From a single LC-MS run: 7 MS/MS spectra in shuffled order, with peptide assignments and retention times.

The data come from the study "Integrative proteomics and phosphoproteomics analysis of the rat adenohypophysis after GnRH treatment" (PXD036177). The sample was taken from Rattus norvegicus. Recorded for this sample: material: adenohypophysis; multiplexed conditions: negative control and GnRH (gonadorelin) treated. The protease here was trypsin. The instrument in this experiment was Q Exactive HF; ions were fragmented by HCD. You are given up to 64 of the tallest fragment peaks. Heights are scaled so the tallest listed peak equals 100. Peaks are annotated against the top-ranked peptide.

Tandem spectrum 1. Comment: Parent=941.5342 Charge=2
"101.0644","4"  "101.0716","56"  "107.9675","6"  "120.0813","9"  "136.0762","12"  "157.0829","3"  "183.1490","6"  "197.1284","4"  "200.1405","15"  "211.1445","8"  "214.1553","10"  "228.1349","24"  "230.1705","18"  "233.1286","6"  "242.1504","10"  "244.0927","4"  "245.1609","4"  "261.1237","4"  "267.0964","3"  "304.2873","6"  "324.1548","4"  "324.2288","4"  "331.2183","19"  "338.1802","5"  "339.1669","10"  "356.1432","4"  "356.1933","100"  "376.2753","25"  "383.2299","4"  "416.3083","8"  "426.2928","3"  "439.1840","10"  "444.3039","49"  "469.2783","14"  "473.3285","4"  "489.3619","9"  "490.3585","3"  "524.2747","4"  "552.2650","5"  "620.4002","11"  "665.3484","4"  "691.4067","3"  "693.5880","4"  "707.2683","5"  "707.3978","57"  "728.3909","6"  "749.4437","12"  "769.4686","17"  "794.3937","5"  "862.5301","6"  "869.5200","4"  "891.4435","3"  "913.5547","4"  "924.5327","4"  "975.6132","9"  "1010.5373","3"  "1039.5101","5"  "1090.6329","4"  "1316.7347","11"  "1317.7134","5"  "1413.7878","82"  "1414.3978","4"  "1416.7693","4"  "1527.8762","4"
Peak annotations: b3 356.1933, y10 1413.7878, y10(2+) 707.3978, imm. Q 101.0716, y1 376.2753, b2 228.1349, intact tag 230.1705, a2 200.1405, b4 469.2783, y4 749.4437, y3 620.4002, y9 1316.7347, int. LQ 242.1504, int. PPED 439.1840, b3-17 339.1669, int. LQ-28 214.1553, y6 975.6132, y2 489.3619, int. IP 211.1445, y5 862.5301, int. IP-28 183.1490, int. PPEDL 552.2650, b3-18 338.1802, int. PPEDLI 665.3484, y7 1090.6329, int. PPE 324.1548
Proposed peptides:
1) NLQIPPEDLIEMLK(tmt), very strong, 99%
Eluted at 53.5 min

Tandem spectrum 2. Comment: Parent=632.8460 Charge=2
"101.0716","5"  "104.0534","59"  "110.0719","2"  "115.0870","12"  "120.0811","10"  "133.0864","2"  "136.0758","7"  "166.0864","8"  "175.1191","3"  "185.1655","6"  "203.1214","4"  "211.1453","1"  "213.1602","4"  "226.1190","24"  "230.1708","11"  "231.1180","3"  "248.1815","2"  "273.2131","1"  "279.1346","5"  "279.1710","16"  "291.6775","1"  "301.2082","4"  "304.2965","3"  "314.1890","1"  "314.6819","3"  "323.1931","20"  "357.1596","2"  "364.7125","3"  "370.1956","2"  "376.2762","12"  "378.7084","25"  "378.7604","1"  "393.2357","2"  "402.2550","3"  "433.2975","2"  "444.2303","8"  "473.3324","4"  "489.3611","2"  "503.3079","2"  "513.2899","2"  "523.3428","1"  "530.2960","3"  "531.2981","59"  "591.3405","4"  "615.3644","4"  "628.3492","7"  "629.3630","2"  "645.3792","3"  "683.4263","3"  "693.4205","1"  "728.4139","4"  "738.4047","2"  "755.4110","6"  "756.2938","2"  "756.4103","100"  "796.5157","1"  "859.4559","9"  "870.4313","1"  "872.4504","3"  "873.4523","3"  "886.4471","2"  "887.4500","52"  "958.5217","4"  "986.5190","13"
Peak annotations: b5 756.4103, b3 531.2981, imm. M 104.0534, b6 887.4500, int. PQ 226.1190, y2 279.1710, b7 986.5190, intact tag 230.1708, imm. F 120.0811, a6 859.4559, y1 166.0864, b4 628.3492, int. VL-28 185.1655, imm. Q 101.0716, b1 301.2082, int. VL 213.1602, a5 728.4139, a7 958.5217, int. MV-28 203.1214, b2 402.2550, int. MV 231.1180, int. PQM 357.1596, a3 503.3079, b5-18 738.4047, b3-18 513.2899, b6-17 870.4313, a1 273.2131
Proposed peptides:
1) (tmt)-ATEPQMVLF, very strong, 99%
Eluted at 50.2 min

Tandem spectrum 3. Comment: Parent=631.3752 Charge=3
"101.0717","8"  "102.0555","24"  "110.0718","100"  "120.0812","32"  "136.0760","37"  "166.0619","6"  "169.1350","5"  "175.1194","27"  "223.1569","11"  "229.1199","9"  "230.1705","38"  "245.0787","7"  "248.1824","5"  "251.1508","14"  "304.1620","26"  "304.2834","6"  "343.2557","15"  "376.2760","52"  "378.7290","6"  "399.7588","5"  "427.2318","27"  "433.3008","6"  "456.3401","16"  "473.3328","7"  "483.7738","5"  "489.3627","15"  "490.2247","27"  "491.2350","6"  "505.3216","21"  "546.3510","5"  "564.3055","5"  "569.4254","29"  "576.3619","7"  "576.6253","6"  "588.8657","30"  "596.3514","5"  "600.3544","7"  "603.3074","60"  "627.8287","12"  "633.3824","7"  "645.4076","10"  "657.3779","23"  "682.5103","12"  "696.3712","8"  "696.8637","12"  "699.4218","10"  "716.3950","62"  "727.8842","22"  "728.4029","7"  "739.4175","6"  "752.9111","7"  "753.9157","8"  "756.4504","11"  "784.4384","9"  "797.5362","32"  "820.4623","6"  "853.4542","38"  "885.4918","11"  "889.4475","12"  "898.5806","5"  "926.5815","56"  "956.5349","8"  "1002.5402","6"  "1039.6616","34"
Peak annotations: imm. H 110.0718, y6 716.3950, y5 603.3074, b6 926.5815, y7 853.4542, intact tag 230.1705, b7 1039.6616, b5 797.5362, b8(2+) 588.8657, b3 569.4254, y7(2+) 427.2318, y1 175.1194, y4 490.2247, y2 304.1620, imm. E 102.0555, b2 456.3401, b1 343.2557, int. IH 251.1508, b4 682.5103, int. IH-28 223.1569, b9(2+) 645.4076, int. ID 229.1199, int. DE 245.0787, a6 898.5806, y8(2+) 483.7738
Proposed peptides:
1) (tmt)-ILIIDEIHLLGEER, very strong, 99%
Eluted at 51.7 min

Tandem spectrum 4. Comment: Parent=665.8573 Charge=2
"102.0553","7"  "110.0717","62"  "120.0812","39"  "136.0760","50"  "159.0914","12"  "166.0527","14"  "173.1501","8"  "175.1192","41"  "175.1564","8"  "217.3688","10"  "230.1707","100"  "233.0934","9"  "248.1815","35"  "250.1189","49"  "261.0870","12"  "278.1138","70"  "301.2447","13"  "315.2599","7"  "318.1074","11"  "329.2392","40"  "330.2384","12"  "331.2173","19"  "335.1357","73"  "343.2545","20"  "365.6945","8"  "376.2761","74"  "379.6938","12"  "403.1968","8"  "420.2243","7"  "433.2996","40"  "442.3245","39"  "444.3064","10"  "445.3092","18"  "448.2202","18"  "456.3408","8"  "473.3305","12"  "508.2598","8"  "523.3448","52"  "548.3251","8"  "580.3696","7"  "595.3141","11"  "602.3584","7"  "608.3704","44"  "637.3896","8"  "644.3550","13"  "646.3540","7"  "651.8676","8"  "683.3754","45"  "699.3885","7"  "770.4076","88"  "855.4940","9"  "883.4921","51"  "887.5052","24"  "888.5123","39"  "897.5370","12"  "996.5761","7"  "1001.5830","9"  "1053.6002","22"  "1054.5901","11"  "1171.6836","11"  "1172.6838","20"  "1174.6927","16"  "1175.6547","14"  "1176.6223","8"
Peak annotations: intact tag 230.1707, y4 770.4076, y1 376.2761, b3 335.1357, b2 278.1138, y2 523.3448, y5 883.4921, imm. Y 136.0760, a2 250.1189, y3 683.3754, imm. F 120.0812, y7 1053.6002, b4 448.2202, b2-17 261.0870, b3-17 318.1074, a4 420.2243, y6 996.5761
Proposed peptides:
1) NYGLLSC(cam)FK(tmt), very strong, 99%
Eluted at 43.8 min

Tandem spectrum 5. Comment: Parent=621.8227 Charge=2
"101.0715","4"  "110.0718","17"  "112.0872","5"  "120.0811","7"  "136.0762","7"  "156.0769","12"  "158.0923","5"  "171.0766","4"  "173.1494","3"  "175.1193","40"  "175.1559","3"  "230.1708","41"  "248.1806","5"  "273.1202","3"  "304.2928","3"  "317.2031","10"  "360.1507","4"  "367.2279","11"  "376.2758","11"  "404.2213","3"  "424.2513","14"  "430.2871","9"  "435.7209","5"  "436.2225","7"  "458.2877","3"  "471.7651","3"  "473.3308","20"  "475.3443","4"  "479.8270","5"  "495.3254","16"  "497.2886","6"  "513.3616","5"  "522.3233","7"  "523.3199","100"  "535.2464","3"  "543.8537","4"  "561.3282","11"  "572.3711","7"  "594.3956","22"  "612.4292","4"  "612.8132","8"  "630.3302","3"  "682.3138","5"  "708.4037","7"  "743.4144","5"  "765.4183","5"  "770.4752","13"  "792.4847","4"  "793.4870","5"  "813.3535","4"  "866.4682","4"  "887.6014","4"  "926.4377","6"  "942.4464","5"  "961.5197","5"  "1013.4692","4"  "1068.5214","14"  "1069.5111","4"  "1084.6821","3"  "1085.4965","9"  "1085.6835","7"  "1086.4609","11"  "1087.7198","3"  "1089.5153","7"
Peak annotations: intact tag 230.1708, y1 175.1193, b8 1068.5214, b3 561.3282, b1 317.2031, b2 430.2871, precursor-18(2+) 612.8132, b4 708.4037, imm. F 120.0811, y8 926.4377, y6 682.3138, b5 765.4183, y1-17 158.0923, imm. R-17 112.0872, y7 813.3535, y3-17 360.1507, b6 866.4682, y2-17 273.1202, y5 535.2464
Proposed peptides:
1) (tmt)-SLMFGTSDR, very strong, 99%
Eluted at 34.5 min

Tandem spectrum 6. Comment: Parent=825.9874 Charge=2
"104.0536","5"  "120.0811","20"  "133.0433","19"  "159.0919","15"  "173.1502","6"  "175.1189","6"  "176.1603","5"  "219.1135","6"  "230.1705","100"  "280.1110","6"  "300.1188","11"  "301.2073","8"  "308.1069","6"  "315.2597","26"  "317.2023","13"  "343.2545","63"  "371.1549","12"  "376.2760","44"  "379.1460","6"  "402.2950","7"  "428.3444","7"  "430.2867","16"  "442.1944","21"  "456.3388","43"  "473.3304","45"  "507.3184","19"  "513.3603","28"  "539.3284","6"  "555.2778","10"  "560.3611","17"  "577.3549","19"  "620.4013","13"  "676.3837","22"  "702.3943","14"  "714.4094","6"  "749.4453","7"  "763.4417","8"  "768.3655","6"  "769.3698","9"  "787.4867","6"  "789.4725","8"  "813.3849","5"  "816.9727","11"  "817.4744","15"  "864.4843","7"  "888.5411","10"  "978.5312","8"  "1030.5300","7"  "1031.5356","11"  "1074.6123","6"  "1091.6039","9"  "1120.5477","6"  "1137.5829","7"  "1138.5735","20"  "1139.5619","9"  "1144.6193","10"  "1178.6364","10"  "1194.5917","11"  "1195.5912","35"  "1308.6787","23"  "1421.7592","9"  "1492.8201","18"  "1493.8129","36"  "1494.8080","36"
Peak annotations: intact tag 230.1705, y2 473.3304, y1 376.2760, imm. F 120.0811, b3 577.3549, y3 560.3611, b2 430.2867, imm. W 159.0919, precursor-17(2+) 817.4744, b1 317.2023, precursor-18(2+) 816.9727, b8 1178.6364, y6 888.5411, b7 1091.6039, b4 763.4417, b6 978.5312, b5 864.4843, a2 402.2950, y5 787.4867, y7 1074.6123
Proposed peptides:
1) (tmt)-SIFWTNLSPK(tmt), very strong, 99%
Eluted at 48.3 min

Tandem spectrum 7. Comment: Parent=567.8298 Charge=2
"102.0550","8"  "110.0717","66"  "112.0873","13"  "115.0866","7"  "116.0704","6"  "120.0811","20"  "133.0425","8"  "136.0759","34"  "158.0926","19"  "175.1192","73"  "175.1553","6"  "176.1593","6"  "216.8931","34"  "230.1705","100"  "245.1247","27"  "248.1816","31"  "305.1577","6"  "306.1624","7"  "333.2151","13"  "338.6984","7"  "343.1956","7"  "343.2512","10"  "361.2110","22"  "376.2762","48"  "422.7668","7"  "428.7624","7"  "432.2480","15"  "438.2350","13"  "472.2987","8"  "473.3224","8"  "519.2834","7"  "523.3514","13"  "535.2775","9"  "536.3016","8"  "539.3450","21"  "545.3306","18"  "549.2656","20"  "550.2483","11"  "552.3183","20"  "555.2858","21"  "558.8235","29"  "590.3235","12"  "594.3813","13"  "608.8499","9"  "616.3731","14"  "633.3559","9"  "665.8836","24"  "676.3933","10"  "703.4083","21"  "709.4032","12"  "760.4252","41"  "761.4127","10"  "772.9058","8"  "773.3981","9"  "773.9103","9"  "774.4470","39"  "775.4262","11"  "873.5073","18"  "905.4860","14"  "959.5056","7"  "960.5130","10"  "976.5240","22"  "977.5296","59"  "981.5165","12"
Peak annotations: intact tag 230.1705, y1 175.1192, b6 760.4252, y8 774.4470, precursor-18(2+) 558.8235, y2-17 245.1247, b1 361.2110, b5 703.4083, y1-17 158.0926, b7 873.5073, b3 545.3306, b2 432.2480, b4 616.3731, a1 333.2151, imm. R-17 112.0873, y6 590.3235, y5 519.2834, int. ALAS 343.1956
Proposed peptides:
1) (tmt)-MALASGISR, strong, 90%
2) (tmt)-MLAAGSISR, very weak, 10%
Another sequence also explains some of the peaks.
Eluted at 30.6 min